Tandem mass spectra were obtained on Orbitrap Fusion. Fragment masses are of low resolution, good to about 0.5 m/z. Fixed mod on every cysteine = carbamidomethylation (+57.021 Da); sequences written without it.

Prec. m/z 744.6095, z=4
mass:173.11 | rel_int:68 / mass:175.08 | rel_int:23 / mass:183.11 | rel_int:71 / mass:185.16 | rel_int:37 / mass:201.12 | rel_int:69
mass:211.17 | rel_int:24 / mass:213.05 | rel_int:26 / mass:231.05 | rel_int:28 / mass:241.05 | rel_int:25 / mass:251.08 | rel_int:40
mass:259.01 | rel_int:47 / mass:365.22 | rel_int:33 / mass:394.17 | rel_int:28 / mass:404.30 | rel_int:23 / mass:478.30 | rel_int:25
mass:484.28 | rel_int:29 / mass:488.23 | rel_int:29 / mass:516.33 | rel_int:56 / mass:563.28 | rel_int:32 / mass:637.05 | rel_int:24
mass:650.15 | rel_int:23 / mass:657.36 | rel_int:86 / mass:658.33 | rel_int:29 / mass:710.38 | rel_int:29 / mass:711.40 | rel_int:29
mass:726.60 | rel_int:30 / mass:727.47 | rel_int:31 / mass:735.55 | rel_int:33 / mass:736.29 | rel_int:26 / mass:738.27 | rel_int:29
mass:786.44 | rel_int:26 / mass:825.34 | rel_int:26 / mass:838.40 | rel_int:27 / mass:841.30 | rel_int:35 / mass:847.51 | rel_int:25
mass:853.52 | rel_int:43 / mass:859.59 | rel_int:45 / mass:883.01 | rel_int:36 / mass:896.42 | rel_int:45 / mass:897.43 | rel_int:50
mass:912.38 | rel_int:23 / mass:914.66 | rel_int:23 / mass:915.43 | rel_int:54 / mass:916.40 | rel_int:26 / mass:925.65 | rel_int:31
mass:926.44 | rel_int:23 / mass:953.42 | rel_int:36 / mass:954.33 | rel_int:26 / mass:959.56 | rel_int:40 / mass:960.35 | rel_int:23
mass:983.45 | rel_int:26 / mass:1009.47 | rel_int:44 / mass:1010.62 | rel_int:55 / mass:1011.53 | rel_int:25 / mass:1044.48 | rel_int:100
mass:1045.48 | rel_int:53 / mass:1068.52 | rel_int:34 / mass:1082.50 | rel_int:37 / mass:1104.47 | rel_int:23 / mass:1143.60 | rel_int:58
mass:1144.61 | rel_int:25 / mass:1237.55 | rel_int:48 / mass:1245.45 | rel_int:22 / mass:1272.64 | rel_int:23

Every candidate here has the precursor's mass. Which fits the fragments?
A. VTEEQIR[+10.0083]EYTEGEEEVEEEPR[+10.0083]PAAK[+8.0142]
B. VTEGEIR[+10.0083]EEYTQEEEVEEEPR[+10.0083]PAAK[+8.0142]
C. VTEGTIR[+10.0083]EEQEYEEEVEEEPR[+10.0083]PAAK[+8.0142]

Answer: C
Compare the matched b and y ions: 12 for A, 14 for B and 16 for C.

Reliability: confident, 99%
Marked peaks: 394.17 y4, 657.36 y6, 786.44 y7, 915.43 y8, 1044.48 y9, 1143.60 y10, 1272.64 y11, 637.05 y11²⁺, 847.51 y14²⁺, 912.38 y15²⁺, 883.01 y22³⁺, 959.56 y24³⁺, 201.12 b2, 488.23 b5, 896.42 b8, 838.40 y14-H2O²⁺, 183.11 b2-H2O, 173.11 a2, 658.33 y6 M+1, 916.40 y8 M+1, 1045.48 y9 M+1, 1144.61 y10 M+1